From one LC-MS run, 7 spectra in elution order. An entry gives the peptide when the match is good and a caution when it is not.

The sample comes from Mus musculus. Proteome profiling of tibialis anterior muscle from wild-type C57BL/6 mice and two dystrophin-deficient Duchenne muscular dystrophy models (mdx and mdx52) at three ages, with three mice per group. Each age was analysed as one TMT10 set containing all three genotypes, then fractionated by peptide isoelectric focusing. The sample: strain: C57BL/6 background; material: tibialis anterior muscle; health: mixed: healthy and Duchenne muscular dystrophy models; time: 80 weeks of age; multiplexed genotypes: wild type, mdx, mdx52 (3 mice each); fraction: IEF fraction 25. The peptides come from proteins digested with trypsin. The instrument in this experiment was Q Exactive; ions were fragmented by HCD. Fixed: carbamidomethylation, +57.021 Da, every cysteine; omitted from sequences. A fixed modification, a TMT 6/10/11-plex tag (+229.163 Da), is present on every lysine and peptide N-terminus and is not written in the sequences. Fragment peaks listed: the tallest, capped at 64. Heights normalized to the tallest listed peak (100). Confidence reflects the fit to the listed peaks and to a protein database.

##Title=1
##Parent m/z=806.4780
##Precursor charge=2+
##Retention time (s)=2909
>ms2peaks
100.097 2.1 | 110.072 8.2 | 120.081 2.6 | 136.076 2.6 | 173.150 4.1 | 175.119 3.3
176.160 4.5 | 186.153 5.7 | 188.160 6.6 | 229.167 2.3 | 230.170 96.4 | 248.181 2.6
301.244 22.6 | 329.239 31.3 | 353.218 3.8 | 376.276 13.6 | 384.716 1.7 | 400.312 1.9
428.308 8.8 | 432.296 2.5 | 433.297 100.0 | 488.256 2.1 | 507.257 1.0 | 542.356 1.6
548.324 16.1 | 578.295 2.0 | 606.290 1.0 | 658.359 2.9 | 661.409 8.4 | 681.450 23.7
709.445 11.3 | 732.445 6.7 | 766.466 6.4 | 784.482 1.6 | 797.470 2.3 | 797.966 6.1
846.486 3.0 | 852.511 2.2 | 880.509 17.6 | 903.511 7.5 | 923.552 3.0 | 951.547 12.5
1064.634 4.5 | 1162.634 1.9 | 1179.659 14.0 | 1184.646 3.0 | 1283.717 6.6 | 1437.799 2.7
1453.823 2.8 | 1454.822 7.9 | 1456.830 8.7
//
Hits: {"VVD(-18.01)ALGNAIDGK": 0.85, "anything else": 0.15}
PTMs: dehydration on D3
Precursor error: +1.1 ppm
Annotated peaks:
433.297 y2
230.170 intact tag
329.239 b1
681.450 a5
301.244 a1
880.509 b7
548.324 y3
1179.659 b10
376.276 y1
951.547 b8
709.445 b5
428.308 b2
661.409 y4
903.511 y7
732.445 y5
1283.717 y11
766.466 b6
797.966 precursor-17^2
1064.634 b9
1184.646 y10
846.486 y6
923.552 a8
797.470 precursor-18^2
852.511 a7
1162.634 b10-17
400.312 a2

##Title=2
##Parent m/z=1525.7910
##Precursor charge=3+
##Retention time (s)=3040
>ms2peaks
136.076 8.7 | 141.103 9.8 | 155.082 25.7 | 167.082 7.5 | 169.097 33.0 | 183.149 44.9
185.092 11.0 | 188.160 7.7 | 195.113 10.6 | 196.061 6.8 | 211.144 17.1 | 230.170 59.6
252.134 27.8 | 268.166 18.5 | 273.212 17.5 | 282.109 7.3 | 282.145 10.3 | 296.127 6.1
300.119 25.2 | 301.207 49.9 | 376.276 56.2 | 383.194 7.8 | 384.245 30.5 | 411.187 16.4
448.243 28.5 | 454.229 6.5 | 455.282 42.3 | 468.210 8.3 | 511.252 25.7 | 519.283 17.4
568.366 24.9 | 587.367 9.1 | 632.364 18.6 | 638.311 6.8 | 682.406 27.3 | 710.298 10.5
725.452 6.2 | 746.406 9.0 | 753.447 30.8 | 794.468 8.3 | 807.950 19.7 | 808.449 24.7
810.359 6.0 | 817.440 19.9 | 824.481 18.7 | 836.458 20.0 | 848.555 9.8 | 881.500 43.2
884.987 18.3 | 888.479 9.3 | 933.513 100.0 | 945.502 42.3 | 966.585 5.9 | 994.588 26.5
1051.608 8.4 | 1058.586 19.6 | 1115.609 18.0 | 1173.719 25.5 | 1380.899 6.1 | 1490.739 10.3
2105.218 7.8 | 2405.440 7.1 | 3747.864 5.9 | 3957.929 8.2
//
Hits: {"AM(+15.99)AINAAGIGPPSEPSDPAVAGDPIYPPGPPSCPEVKDK via the M+2 peak": 0.90}
PTMs: oxidation on M2
Annotated peaks:
933.513 y13^2
230.170 intact tag
376.276 y1
301.207 b1
183.149 internal PI-28
881.500 b8-64
455.282 b3-64
945.502 b8
169.097 internal PA
753.447 b6-64
384.245 b2-64
448.243 b2
252.134 internal GPP
682.406 b5-64
994.588 b9-64
155.082 internal GP
511.252 internal PAVAGD
1173.719 y6
300.119 internal PSD
568.366 b4-64
808.449 y10^2+i
836.458 y11^2
817.440 b6
807.950 y10^2
1058.586 b9
824.481 b7-64
632.364 b4
268.166 internal IGP
884.987 y12^2
1115.609 b10
273.212 a1
519.283 b3
211.144 internal PI
411.187 internal PPSE
185.092 internal PS
195.113 internal PP
282.145 internal PPS
848.555 y3
141.103 internal PA-28
888.479 b7
587.367 y6^2
746.406 b5
136.076 Y immonium
1051.608 b10-64
468.210 internal PSDPA
383.194 internal DPAV
167.082 internal PS-18
282.109 internal PSD-18

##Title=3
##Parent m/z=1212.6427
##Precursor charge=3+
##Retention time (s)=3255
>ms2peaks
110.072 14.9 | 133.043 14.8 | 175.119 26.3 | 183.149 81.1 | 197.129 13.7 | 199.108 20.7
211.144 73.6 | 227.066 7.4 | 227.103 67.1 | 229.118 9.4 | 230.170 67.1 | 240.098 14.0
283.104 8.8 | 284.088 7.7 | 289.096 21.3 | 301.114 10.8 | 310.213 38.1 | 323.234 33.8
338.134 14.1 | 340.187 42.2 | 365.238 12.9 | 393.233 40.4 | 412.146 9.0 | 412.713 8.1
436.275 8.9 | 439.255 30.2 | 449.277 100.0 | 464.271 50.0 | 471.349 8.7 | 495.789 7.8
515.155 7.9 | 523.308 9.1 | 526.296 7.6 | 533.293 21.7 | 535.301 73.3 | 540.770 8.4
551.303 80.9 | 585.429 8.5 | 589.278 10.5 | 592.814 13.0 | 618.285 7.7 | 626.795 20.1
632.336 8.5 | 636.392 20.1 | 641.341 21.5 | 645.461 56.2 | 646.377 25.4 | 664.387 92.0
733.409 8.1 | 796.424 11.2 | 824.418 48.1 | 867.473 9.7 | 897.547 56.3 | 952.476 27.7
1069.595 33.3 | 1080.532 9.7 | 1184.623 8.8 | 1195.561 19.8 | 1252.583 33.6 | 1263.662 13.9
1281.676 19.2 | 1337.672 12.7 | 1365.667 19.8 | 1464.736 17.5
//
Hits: {"YASICQQN(+0.98)GIVPIVEPEILPDGDHDLKR": 0.98}
PTMs: deamidation on N8
Precursor error: -0.2 ppm
Annotated peaks:
449.277 y5^2
664.387 b4
183.149 internal PI-28
551.303 b3
211.144 internal PI
535.301 y7^2
227.103 internal EP
230.170 intact tag
897.547 y5
645.461 y3
464.271 b2
824.418 b5
340.187 internal PEI
393.233 b1
310.213 internal IVP
323.234 y3^2
1252.583 b9
1069.595 y7
439.255 internal PIVE
952.476 b6
175.119 y1
646.377 b4-18
533.293 b3-18
641.341 y9^2
289.096 internal CQ
199.108 internal EP-28
636.392 a4
1365.667 b10
1195.561 b8
1281.676 y9
1464.736 b11
110.072 H immonium
133.043 C(cam) immonium
1263.662 y9-18
197.129 internal VP
592.814 y8^2
365.238 a1
1337.672 a10
796.424 a5
301.114 internal QN(+0.98)G
867.473 y13^2
1080.532 b7
229.118 internal VE
523.308 a3
436.275 a2
1184.623 y8
471.349 internal LK
632.336 y9-18^2
526.296 y7-18^2

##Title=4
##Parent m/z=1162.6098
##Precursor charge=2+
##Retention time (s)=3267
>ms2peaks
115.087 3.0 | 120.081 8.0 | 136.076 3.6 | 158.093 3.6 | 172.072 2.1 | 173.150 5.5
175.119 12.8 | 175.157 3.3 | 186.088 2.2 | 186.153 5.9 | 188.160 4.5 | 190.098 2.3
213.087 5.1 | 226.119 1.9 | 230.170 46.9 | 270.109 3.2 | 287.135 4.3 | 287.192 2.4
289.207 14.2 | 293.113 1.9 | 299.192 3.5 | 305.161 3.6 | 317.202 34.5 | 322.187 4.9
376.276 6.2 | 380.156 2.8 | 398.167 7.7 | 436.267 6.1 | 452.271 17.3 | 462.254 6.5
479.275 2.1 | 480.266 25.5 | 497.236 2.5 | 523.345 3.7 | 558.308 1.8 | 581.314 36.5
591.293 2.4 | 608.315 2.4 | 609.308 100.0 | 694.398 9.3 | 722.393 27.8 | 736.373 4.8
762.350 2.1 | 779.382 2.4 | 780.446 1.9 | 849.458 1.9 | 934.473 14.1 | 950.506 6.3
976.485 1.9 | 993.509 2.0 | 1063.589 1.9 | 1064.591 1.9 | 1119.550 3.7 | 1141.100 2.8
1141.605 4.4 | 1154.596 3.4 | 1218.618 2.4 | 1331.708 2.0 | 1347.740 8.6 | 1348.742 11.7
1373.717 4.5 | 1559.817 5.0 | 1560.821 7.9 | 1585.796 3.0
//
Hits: {"SYELPDGQVITIGNER(+0.98)FR": 0.85, "anything else": 0.15}
PTMs: citrullination on R16
Precursor error: +1.7 ppm
Annotated peaks:
609.308 b3
230.170 intact tag
581.314 a3
317.202 b1
722.393 b4
480.266 b2
452.271 a2
289.207 a1
934.473 b6
175.119 y1
694.398 a4
120.081 F immonium
398.167 internal PDGQ
462.254 b2-18
213.087 internal PD
322.187 y2
1373.717 y12-17
287.135 internal ER(+0.98)
1119.550 b8
305.161 y2-17
136.076 Y immonium
158.093 y1-17
270.109 internal PDG
1585.796 y14-17
497.236 internal PDGQV
1218.618 b9
779.382 y6
608.315 y4
591.293 b3-18
186.088 internal GQ
172.072 internal GN
479.275 y3
762.350 y6-17
993.509 y8
1331.708 b10
849.458 y15-18^2
293.113 internal YE
976.485 y8-17

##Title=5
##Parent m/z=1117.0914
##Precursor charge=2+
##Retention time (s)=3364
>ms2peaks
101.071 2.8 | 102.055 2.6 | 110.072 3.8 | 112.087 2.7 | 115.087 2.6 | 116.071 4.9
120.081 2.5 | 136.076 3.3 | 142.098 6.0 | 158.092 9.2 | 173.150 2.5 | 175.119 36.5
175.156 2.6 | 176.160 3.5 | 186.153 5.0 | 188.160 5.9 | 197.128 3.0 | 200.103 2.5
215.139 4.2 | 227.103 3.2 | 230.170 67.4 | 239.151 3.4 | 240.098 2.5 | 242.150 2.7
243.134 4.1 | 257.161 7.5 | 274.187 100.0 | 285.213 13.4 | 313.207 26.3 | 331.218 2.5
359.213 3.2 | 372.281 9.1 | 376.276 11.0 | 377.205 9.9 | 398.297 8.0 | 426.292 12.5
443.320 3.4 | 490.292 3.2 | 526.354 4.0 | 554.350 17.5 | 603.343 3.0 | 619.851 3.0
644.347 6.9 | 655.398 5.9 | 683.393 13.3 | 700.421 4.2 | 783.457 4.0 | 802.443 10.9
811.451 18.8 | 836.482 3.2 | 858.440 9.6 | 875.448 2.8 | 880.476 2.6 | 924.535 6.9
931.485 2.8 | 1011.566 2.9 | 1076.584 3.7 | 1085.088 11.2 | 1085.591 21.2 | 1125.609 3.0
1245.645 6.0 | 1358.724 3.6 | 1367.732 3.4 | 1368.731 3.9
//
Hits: {"M(+15.99)IQEQISNLEAQITDVR": 0.99}
PTMs: oxidation on M1
Precursor error: +2.7 ppm
Cleavage: one end was not made by the enzyme
Annotated peaks:
274.187 y2
230.170 intact tag
175.119 y1
1085.591 precursor-64^2+i
811.451 b5-64
554.350 b3-64
683.393 b4-64
426.292 b2-64
1085.088 precursor-64^2
802.443 y7
377.205 b1
158.092 y1-17
257.161 y2-17
924.535 b6-64
1245.645 y11
1368.731 b10-64+i
1358.724 y12
1367.732 b10-64
490.292 b2
1125.609 b8-64
603.343 y5
1011.566 b7-64
875.448 b5
101.071 Q immonium
931.485 y8
112.087 R-17 immonium
102.055 E immonium

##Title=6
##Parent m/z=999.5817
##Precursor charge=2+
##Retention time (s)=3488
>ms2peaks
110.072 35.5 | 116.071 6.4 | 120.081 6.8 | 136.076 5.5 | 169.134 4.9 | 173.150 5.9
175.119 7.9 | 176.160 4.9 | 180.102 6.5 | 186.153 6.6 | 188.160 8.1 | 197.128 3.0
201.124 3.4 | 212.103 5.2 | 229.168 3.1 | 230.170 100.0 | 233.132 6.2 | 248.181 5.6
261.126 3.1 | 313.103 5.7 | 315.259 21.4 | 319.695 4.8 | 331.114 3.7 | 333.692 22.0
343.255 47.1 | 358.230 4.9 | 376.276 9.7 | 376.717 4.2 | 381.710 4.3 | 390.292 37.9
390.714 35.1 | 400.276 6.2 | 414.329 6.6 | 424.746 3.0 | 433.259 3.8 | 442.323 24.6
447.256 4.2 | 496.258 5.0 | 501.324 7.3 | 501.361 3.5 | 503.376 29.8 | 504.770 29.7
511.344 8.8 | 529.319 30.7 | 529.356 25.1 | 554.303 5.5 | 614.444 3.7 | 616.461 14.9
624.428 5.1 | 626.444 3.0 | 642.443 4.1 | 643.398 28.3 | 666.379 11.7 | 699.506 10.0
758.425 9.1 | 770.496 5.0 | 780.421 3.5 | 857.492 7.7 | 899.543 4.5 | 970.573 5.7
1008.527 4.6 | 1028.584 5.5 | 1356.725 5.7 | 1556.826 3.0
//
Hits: {"LVSIGAEEIVDGN(-17.03)LK": 0.70, "anything else": 0.30}
Annotated peaks:
230.170 intact tag
343.255 b1
643.398 y4
529.356 b3
442.323 b2
315.259 a1
376.276 y1
758.425 y5
511.344 b3-18
857.492 y6
414.329 a2
1356.725 y11
970.573 y7
1028.584 b8
624.428 b4-18
770.496 b6
899.543 b7
642.443 b4
614.444 a4
501.361 a3
1556.826 y13

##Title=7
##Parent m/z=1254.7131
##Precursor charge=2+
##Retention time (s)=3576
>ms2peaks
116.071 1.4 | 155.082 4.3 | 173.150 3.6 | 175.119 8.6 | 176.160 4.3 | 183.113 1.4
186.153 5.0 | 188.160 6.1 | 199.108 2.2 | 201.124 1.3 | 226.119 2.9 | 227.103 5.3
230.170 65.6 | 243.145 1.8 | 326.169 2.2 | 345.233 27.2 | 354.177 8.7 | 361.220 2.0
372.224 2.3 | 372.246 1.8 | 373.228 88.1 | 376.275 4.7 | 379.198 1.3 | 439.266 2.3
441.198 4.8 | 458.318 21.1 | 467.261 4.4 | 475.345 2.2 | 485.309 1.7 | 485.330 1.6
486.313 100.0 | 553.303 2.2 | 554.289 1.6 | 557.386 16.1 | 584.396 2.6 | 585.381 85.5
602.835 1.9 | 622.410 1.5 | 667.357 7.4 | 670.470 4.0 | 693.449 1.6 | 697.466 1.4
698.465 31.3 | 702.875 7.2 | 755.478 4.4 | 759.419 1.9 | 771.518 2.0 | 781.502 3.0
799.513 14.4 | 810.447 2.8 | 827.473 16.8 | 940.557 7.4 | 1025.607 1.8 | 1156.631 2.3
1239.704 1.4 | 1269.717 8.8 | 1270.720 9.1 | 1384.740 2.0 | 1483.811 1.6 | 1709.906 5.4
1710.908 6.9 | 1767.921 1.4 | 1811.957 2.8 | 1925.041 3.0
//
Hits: {"E(+14.02)LVITPEVDLSEIPGAQISVR": 0.90}
PTMs: methylation on E1
Precursor error: +2.7 ppm
Annotated peaks:
486.313 b2
373.228 b1
585.381 b3
230.170 intact tag
698.465 b4
345.233 a1
458.318 a2
827.473 y8
557.386 a3
799.513 b5
1270.720 y12+i
1269.717 y12
354.177 internal PGAQ
175.119 y1
940.557 y9
1710.908 y16+i
1709.906 y16
227.103 internal PE
441.198 internal PEVD
467.261 internal PGAQI
155.082 internal PG
670.470 a4
781.502 b5-18
226.119 internal PGA
810.447 y8-17
1156.631 y11
199.108 internal TP
326.169 internal PEV
771.518 a5
361.220 y3
1384.740 y13
1025.607 b7
554.289 internal PGAQIS
1483.811 y14
183.113 internal LS-18
1239.704 b9
201.124 internal LS